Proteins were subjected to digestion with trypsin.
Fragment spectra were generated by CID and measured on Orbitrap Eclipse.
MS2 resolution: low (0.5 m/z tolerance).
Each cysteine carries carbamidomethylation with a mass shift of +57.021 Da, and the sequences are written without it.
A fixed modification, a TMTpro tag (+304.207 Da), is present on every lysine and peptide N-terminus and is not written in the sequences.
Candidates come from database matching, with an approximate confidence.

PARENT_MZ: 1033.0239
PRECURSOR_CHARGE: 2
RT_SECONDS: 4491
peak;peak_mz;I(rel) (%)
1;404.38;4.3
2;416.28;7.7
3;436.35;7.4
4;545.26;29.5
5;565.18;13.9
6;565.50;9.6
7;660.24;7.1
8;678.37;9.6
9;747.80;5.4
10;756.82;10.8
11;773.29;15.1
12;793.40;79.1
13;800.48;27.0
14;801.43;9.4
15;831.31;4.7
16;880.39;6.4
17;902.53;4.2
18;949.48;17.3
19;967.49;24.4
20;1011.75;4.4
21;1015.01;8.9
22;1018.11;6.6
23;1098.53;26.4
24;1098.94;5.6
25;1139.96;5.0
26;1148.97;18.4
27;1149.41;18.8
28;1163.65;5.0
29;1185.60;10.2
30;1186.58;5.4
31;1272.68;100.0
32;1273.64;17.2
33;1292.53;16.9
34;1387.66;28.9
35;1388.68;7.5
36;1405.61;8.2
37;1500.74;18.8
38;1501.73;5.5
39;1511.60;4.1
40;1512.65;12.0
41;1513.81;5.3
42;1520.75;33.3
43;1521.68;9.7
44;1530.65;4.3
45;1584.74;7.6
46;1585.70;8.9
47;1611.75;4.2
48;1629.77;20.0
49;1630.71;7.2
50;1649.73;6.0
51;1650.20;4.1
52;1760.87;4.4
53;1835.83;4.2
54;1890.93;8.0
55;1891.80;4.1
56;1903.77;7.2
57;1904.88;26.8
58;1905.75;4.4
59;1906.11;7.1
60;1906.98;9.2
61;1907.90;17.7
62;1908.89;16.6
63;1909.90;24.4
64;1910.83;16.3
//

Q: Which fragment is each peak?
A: 416.28 -> y(3); 545.26 -> y(4); 660.24 -> y(5); 773.29 -> y(6); 902.53 -> y(7); 1098.53 -> y(9); 1185.60 -> y(10); 1272.68 -> y(11); 1387.66 -> y(12); 1500.74 -> y(13); 1629.77 -> y(14); 436.35 -> b(1); 565.18 -> b(2); 678.37 -> b(3); 793.40 -> b(4); 880.39 -> b(5); 967.49 -> b(6); 1163.65 -> b(8); 1292.53 -> b(9); 1405.61 -> b(10); 1520.75 -> b(11); 1649.73 -> b(12); 1890.93 -> b(14); 1611.75 -> y(14)-H2O; 949.48 -> b(6)-H2O; 1186.58 -> y(10) isotope; 1273.64 -> y(11) isotope; 1388.68 -> y(12) isotope; 1501.73 -> y(13) isotope; 1521.68 -> b(11) isotope; 1630.71 -> y(14) isotope; 1891.80 -> b(14) isotope

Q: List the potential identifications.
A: MEIDSSPVEIDELQR
Confidence: 99%